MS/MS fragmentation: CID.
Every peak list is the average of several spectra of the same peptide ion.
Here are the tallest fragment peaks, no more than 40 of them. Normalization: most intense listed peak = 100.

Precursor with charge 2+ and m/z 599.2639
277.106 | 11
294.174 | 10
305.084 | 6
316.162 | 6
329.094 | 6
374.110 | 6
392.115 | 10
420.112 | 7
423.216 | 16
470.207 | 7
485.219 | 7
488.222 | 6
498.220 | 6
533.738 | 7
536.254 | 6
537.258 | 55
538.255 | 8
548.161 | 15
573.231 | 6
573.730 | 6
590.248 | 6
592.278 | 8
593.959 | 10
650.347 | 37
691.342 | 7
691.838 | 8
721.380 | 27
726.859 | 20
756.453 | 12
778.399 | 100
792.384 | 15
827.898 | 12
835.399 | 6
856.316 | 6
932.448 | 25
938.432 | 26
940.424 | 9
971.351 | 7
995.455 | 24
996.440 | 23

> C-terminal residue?
Lysine, symbol K.

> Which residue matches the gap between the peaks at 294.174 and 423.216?
A gap of 129.042 fits glutamate (E), residue mass 129.043.

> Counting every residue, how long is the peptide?
The peptide is 11 residues long.

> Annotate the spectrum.
y2 +FK (294.174), y3 +E (423.216), y4 +N (537.258), y5 +I (650.347), y6 +A (721.380), y7 +G (778.399), y8 +C[+57.0215] (938.432), y9 +G (995.455), y9^2 (498.220), b4 (420.112), b6 +GA (548.161), a4 (392.115), p-18^2 (590.248), internal SGC[+57.0215] (305.084), y4 M+1 (538.255)

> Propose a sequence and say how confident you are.
DSGC[+57.0215]GAINEFK
Probability correct: 0.99

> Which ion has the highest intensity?
The signal at m/z 778.399 is annotated y7: the last 7 residues (GAINEFK), charge 1+.

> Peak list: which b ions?
b4 and b6.